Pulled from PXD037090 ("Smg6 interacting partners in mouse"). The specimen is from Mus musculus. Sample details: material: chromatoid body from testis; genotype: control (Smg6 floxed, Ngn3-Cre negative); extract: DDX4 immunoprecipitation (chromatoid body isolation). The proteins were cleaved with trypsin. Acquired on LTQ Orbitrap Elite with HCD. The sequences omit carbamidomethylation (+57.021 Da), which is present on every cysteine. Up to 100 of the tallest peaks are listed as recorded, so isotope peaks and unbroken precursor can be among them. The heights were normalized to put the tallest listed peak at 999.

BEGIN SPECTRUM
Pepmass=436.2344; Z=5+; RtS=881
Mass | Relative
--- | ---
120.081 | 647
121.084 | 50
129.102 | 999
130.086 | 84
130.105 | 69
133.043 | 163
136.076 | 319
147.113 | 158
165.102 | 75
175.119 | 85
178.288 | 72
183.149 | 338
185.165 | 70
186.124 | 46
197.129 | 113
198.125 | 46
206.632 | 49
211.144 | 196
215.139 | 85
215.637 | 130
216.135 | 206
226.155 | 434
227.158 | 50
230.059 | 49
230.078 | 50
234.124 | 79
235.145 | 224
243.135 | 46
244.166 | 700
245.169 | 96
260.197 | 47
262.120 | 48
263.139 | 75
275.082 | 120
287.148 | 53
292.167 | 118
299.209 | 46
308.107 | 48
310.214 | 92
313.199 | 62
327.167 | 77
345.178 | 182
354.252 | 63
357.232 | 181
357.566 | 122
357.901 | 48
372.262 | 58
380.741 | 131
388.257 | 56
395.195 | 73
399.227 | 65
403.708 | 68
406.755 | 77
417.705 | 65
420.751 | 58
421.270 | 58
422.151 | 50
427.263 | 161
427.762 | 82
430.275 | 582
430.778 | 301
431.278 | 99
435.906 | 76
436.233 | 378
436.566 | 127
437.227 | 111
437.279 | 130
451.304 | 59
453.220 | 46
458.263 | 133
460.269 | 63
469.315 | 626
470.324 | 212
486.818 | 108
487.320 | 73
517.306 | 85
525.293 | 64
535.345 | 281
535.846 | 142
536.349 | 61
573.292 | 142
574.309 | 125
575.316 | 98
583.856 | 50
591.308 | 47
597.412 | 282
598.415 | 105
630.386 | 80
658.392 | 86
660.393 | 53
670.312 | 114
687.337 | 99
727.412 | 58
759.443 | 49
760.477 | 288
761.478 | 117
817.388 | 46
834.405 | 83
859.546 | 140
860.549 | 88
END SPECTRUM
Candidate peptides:
1. SKELDNFCNPIVYKPKPK	99%
Modifications: only the fixed ones
Chemical formula: C99H157N25O28S
Calculated mass: 2176.1351 Da
Bonds covered: 15 of 17
From protein: Heat shock 70 kDa protein 4L (Hspa4l, P48722)
Position in protein: 775-792
Measured neutral mass: 2176.136 Da
Ions assigned: 147.113 (y1), 244.166 (y2), 372.262 (y3), 469.315 (y4), 597.412 (y5), 299.209 (y5++), 760.477 (y6), 380.741 (y6++), 859.546 (y7), 430.275 (y7++), 486.818 (y8++), 535.345 (y9++), 357.232 (y9+++), 216.135 (b2), 345.178 (b3), 458.263 (b4), 573.292 (b5), 287.148 (b5++), 687.337 (b6), 834.405 (b7), 417.705 (b7++), 129.102 (y1-H2O), 130.086 (y1-NH3), 226.155 (y2-H2O), 354.252 (y3-H2O), 451.304 (y4-H2O), 583.856 (y10-NH3++), 198.125 (b2-H2O), 327.167 (b3-H2O), 670.312 (b6-NH3), 436.233 (parent^5), 183.149 (int. PI-CO), 211.144 (int. PI), 215.139 (int. EL-CO), 230.078 (int. DN), 234.124 (int. NF-CO), 235.145 (int. VY-CO), 243.135 (int. EL), 262.120 (int. NF), 263.139 (int. VY), 275.082 (int. CN), 292.167 (int. YK), 308.107 (int. FC), 310.214 (int. PIV), 422.151 (int. NFC), 120.081 (Imm-F), 133.043 (Imm-C(cam)), 136.076 (Imm-Y), 121.084 (Imm-F 13C), 130.105 (y1-H2O 13C), 227.158 (y2-H2O 13C), 245.169 (y2 13C), 357.566 (y9+++ 13C), 357.901 (y9+++ 13C2), 430.778 (y7++ 13C), 431.278 (y7++ 13C2), 487.320 (y8++ 13C), 535.846 (y9++ 13C), 536.349 (y9++ 13C2), 598.415 (y5 13C), 761.478 (y6 13C), 860.549 (y7 13C)